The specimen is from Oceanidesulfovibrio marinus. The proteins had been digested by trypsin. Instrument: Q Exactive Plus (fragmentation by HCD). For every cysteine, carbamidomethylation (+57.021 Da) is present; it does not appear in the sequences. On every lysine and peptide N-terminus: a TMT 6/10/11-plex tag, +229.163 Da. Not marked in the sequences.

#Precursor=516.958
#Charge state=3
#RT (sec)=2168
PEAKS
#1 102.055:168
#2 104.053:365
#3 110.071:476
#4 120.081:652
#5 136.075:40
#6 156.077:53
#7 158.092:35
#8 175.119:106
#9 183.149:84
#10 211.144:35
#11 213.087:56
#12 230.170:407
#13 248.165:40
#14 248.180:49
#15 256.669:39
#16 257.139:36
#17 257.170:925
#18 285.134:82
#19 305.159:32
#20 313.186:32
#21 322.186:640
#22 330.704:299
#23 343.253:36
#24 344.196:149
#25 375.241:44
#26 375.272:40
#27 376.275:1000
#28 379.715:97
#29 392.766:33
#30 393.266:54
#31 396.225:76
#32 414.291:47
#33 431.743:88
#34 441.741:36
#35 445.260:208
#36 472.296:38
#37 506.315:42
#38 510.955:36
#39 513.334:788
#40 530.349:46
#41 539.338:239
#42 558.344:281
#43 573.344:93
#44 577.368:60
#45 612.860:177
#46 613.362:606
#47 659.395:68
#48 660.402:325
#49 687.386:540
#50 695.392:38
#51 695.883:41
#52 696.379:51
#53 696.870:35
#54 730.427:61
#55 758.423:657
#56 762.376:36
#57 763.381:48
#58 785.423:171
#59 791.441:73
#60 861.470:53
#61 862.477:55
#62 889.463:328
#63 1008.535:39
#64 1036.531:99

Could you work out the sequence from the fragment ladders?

The 3+ precursor ion, m/z 516.958, has neutral mass 1547.852 Da.

y ions: C-terminus first, starting mass water plus a proton (19.018):
y1 376.275: +357.257 = K(+229.16)
y2 513.334: +137.059 = H
y3 660.402: +147.068 = F
y4 791.441: +131.039 = M
y5 862.477: +71.036 = A
Remaining mass between the last y ion and MH+: 686.38 = unidentified residues

Beginning at a proton (1.007), read the b ions from the N-terminus:
b(n) 445.260: +444.253 = a gap that fits N + T, or Q + S, after taking off the terminal +229.16 (order open)
b(n) 558.344: +113.084 = L/I
b(n) 687.386: +129.042 = E
b(n) 758.423: +71.037 = A
b(n) 889.463: +131.040 = M
b(n) 1036.531: +147.068 = F
Last b ion to whole peptide (MH+, less water): 494.32 = a gap that fits H + K(+229.16) (order open)

What the steps support is [gap 444.253]LEAMFHK; they leave the rest open. Leu and Ile weigh the same, so both are written L.

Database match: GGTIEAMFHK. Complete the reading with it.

[+229.1629]-GGT weighs 444.254, for the gap of 444.253.
Peptide mass: 1547.854 Da (calculated).

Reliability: 0.99
Peak annotations:
m/z 102.055: imm E
m/z 104.053: imm M
m/z 110.071: imm H
m/z 120.081: imm F
m/z 230.170: intact tag
m/z 257.139: int FH-CO
m/z 257.170: y2^2+
m/z 285.134: int FH
m/z 330.704: y3^2+
m/z 376.275: y1
m/z 396.225: y4^2+
m/z 431.743: y5^2+
m/z 445.260: b3
m/z 510.955: prec-H2O^3+
m/z 513.334: y2
m/z 530.349: a4
m/z 558.344: b4
m/z 659.395: a5
m/z 660.402: y3
m/z 687.386: b5
m/z 730.427: a6
m/z 758.423: b6
m/z 791.441: y4
m/z 861.470: a7
m/z 862.477: y5
m/z 889.463: b7
m/z 1008.535: a8
m/z 1036.531: b8